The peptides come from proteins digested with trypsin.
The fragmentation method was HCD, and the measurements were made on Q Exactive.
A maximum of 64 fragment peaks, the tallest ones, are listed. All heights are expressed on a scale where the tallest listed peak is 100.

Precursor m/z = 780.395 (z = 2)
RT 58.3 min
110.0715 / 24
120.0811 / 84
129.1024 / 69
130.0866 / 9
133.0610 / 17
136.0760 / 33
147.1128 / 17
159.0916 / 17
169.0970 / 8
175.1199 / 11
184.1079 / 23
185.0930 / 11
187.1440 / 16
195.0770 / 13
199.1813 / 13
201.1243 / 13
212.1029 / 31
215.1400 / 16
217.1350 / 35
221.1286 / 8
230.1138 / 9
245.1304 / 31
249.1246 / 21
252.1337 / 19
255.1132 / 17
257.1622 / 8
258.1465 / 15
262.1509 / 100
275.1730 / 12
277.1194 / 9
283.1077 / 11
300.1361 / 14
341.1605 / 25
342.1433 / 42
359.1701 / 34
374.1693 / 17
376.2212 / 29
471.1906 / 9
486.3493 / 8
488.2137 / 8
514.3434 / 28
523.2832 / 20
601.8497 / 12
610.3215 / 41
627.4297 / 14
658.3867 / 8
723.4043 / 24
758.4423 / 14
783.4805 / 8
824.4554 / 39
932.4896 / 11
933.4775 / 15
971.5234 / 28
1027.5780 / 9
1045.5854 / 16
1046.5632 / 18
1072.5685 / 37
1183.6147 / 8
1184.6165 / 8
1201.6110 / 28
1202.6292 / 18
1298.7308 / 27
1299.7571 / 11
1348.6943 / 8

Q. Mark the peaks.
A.
120.08	imm F
129.10	y1-H2O
342.14	b3-NH3
610.32	y5
824.46	y7
1072.57	y9
217.14	internal-PF-CO
359.17	b3
212.10	b2
245.13	internal-PF
376.22	y3
1201.61	y10
971.52	y8
341.16	b3-H2O
723.40	y6
184.11	a2
249.12	internal-TF
523.28	y4
147.11	y1
374.17	internal-PFE
187.14	internal-TL-CO
215.14	internal-TL
258.15	y2-NH3
201.12	internal-LS
195.08	b2-NH3
275.17	y2
471.19	b4-NH3
230.11	internal-TQ
277.12	internal-FE
130.09	y1-NH3
1184.62	y10-H2O isotope
1183.61	y10-H2O
1348.69	y11
221.13	internal-TF-CO
257.16	y2-H2O
488.21	b4

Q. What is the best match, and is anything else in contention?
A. NPFETFTLSFTQK (confidence 99%)